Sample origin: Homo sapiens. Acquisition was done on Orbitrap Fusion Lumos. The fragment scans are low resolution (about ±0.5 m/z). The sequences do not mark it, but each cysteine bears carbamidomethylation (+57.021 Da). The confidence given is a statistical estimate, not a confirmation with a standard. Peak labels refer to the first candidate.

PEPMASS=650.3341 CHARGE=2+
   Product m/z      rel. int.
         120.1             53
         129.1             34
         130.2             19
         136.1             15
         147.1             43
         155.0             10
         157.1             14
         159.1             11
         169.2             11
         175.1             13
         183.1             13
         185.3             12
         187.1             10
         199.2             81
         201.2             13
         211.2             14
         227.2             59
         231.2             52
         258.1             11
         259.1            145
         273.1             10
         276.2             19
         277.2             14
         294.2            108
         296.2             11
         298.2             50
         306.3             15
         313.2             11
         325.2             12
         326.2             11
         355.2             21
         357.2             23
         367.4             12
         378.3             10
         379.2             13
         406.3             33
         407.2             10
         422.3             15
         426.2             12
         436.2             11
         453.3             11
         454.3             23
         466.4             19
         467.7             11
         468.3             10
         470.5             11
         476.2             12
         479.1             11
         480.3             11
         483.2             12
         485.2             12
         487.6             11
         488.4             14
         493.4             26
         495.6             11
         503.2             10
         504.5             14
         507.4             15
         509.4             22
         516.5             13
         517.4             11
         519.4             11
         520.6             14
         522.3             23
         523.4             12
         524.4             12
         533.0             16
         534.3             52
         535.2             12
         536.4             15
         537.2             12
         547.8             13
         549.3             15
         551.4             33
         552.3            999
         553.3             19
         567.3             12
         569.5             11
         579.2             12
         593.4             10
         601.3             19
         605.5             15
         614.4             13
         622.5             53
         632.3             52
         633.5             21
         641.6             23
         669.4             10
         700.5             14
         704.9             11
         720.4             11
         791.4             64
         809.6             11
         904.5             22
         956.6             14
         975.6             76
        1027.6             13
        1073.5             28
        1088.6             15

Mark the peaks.
immonium F 120.1 | y1-H2O 129.1 | y1 147.1 | a2 199.2 | b2 227.2 | y2-NH3 259.1 | b3 298.2 | y3-H2O 357.2 | a5 454.3 | b6-H3PO4 551.4 | y7-H3PO4 791.4 | y8-H3PO4 904.5 | y9-H3PO4 975.6 | y9 1073.5

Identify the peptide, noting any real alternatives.
1) ILALAS(+79.97)FEVEK, probability 0.99

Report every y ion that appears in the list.
y1 and y9.

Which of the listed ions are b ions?
b2 and b3.

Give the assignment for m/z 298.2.
The peak at m/z 298.2 belongs to b3, i.e. the first 3 residues (ILA), charge 1+.